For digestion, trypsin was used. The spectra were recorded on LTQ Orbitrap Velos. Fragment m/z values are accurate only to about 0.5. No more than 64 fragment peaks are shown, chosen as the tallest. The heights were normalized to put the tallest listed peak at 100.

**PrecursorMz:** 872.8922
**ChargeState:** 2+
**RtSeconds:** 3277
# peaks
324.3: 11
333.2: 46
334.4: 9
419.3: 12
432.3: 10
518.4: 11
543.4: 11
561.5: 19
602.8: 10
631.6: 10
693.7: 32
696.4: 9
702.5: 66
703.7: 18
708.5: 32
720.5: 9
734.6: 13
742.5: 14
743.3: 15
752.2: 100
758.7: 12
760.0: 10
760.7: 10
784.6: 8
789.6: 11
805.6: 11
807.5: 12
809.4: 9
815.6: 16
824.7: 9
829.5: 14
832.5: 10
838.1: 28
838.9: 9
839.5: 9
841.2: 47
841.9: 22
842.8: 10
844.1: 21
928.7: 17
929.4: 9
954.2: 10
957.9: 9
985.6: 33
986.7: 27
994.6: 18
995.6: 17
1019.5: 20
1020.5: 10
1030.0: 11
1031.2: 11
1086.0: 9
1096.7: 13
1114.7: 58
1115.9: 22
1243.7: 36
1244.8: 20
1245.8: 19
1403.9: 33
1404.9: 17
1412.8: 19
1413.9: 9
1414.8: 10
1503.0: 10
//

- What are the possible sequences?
  EIVC(+57.02)EENYM(+15.99)EVSVK (0.99)

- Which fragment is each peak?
  y5	561.5
y6	708.5
y8	985.6
y9	1114.7
y10	1243.7
y11	1403.9
y11(2+)	702.5
y12(2+)	752.2
b5	631.6
b11	1412.8
y5-H2O	543.4
b3-H2O	324.3
b6-H2O	742.5
b8-H2O	1019.5
y10 13C	1244.8
y11 13C	1404.9
b11 13C	1413.9

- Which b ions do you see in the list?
  b5 and b11.